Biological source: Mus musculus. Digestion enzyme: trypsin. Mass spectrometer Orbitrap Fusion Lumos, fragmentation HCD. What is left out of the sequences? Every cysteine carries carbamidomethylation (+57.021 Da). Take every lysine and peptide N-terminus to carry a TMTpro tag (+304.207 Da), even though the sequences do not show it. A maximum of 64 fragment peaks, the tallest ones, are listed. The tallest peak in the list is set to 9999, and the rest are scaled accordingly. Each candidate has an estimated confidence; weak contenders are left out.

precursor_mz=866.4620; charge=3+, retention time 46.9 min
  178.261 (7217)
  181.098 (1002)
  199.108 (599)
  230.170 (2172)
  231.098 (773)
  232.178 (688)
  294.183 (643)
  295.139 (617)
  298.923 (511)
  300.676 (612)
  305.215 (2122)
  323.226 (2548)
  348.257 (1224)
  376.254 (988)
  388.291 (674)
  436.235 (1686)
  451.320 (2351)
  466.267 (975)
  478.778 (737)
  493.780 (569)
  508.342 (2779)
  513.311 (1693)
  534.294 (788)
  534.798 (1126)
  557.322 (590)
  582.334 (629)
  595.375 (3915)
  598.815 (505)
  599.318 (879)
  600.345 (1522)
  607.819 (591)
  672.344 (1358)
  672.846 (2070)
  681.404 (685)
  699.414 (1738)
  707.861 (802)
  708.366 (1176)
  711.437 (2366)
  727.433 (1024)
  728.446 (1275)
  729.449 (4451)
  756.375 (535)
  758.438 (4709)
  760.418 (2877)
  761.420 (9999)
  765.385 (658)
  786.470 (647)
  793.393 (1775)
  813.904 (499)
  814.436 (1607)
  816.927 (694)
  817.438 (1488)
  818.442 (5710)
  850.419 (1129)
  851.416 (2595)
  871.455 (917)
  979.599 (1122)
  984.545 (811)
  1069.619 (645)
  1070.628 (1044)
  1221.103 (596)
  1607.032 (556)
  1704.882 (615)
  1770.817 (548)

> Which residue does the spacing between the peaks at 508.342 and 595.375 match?
Gap: 87.033 | Match: serine (S) | Residue mass: 87.032

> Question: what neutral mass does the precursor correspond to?
Neutral mass = 3 × (m/z − 1.00728) = 2596.364 Da.

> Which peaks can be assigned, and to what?
300.676 = b3 2+, 305.215 = cleaved tag, 348.257 = a1, 376.254 = b1, 436.235 = b6 2+, 451.320 = y1, 508.342 = y2, 513.311 = b2, 534.294 = b8-H2O 2+, 582.334 = b3-H2O, 595.375 = y3, 598.815 = b9-H2O 2+, 600.345 = b3, 607.819 = b9 2+, 672.344 = b10 2+, 672.846 = b10 2+ 13C, 681.404 = b4-H2O, 699.414 = b4, 707.861 = b11 2+, 708.366 = b11 2+ 13C, 756.375 = b12-NH3 2+, 758.438 = y4, 814.436 = b5, 871.455 = b6, 984.545 = b7, 1069.619 = y7

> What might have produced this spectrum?
AHSVN[+0.9840]GITEEANPTIYSGK (confidence 99%)

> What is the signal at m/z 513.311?
m/z 513.311: b2, the first 2 residues (AH), charge 1+.